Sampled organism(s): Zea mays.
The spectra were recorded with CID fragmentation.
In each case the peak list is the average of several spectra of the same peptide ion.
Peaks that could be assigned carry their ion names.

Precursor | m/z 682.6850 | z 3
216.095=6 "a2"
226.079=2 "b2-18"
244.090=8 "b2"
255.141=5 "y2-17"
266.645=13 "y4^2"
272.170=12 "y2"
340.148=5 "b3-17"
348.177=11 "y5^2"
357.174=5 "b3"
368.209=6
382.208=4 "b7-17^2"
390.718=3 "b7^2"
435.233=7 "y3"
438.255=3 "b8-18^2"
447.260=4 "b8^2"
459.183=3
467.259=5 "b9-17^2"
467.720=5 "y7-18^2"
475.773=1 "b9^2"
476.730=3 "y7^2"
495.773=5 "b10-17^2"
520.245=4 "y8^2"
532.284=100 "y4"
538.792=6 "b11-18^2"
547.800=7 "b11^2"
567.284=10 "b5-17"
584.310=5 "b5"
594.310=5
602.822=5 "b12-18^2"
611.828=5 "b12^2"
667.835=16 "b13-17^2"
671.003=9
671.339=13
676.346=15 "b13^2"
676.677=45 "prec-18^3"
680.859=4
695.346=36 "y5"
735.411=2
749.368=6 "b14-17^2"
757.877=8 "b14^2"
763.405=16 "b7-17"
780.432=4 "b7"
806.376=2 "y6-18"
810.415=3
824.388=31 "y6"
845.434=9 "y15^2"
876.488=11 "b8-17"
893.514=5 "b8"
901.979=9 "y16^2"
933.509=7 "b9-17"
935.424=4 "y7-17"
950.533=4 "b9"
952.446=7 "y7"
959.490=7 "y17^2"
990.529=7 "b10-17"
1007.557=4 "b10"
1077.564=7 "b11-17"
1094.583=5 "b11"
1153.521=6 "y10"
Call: QDLARPVLGGSQEYPYPR [firm]
Elemental formula: C91H140N26O28
Calculated mass: 2045.0330 Da
Backbone bonds with an ion: 14 of 17